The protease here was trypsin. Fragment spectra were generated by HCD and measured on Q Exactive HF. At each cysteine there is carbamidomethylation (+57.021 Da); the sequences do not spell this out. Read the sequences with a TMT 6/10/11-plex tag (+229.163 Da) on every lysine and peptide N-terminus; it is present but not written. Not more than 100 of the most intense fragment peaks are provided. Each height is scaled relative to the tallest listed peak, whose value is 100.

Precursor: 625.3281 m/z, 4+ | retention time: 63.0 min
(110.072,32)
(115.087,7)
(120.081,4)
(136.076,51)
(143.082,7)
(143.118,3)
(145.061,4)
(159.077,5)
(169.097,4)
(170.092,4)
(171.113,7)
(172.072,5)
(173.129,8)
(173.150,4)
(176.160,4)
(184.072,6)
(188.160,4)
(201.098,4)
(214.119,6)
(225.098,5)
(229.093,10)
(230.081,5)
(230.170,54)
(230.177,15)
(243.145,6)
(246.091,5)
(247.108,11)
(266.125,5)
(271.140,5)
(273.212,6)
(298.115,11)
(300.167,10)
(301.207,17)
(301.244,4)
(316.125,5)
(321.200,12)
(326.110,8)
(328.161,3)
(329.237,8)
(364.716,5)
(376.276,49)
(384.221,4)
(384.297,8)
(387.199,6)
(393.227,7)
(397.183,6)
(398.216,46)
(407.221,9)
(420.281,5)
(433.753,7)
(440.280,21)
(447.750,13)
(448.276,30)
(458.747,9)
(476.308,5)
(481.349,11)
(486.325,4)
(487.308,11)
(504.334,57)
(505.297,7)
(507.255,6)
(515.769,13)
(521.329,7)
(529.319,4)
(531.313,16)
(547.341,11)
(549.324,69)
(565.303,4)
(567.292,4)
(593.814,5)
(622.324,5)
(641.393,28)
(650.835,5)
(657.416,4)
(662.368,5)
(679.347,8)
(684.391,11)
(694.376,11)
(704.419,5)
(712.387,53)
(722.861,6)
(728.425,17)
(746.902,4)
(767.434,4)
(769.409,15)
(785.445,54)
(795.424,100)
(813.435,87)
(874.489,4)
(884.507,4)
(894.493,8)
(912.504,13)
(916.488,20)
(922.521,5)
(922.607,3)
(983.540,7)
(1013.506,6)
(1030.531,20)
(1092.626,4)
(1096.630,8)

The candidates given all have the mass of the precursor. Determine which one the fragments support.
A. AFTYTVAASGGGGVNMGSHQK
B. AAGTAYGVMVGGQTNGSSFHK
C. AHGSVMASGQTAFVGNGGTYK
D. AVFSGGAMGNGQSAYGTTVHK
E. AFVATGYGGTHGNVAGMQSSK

Result: A, AFTYTVAASGGGGVNMGSHQK. Matched b and y ions: 25 for A, 2 for B, 2 for C, 4 for D and 4 for E.

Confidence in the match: 99%
Assignments: 110.072 = immonium H, 115.087 = int. AA-CO, 120.081 = immonium F, 136.076 = immonium Y, 143.082 = int. AA, 143.118 = int. VA-CO, 145.061 = int. SG, 159.077 = int. AS, 171.113 = int. VA, 172.072 = int. GGG, 214.119 = int. VN, 225.098 = int. SH, 229.093 = int. GGGG, 230.170 = whole tag, 246.091 = int. NM, 266.125 = int. HQ, 271.140 = int. GVN, 273.212 = a(1), 301.207 = b(1), 321.200 = y(3) 2+, 328.161 = int. GGVN, 364.716 = y(4) 2+, 376.276 = y(1), 384.221 = y(5)-H2O 2+, 393.227 = y(5) 2+, 420.281 = a(2), 448.276 = b(2), 458.747 = y(6) 2+, 486.325 = y(2)-H2O, 487.308 = y(2)-NH3, 504.334 = y(2), 507.255 = y(7)-NH3 2+, 515.769 = y(7) 2+, 521.329 = a(3), 531.313 = b(3)-H2O, 549.324 = b(3), 565.303 = y(8) 2+, 593.814 = y(9) 2+, 622.324 = y(10) 2+, 641.393 = y(3), 650.835 = y(11) 2+, 679.347 = y(12) 2+, 684.391 = a(4), 694.376 = b(4)-H2O, 712.387 = b(4), 722.861 = y(13) 2+, 728.425 = y(4), 767.434 = y(5)-H2O, 785.445 = y(5), 795.424 = b(5)-H2O, 813.435 = b(5), 884.507 = a(6), 894.493 = b(6)-H2O, 912.504 = b(6), 916.488 = y(6), 983.540 = b(7), 1013.506 = y(7)-NH3, 1030.531 = y(7)